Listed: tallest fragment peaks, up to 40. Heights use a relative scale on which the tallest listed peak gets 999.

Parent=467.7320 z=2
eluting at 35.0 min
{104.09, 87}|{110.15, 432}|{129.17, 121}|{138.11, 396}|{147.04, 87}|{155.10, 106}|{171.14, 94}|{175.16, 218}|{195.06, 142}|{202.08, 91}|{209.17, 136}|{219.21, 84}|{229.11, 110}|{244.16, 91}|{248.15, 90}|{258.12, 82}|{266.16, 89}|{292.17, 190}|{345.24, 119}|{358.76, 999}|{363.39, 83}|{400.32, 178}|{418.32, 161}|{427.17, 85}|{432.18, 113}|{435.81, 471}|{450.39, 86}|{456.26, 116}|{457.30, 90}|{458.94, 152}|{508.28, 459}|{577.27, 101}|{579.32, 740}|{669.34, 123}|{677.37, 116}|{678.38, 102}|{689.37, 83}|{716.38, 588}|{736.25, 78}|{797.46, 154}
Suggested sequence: AM[+15.9949]HAYGLR, confident
Mods: oxidation on M2; Chemical formula: C40H63N13O11S; Error: +0.4 ppm; Protein match: DNA-directed RNA polymerase (SPN3US_0034, G5DEC7); Position in protein: 199-206
Fragment ions: 110.15 imm(H), 175.16 y1, 219.21 b2, 345.24 y3, 358.76 y6++, 427.17 b4, 432.18 y7++, 458.94 precursor-H2O++, 508.28 y4, 579.32 y5, 716.38 y6

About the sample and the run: The sample was prepared from Salmonella phage SPN3US. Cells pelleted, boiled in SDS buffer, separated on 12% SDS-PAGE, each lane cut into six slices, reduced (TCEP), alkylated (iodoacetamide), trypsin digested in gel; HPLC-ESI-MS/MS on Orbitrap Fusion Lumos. Recorded for this sample: material: cells; medium: M9CA medium with glucose. Enzyme used for proteolysis: trypsin. The instrument was Orbitrap Fusion Lumos. Fragment masses are of low resolution, good to about 0.5 m/z.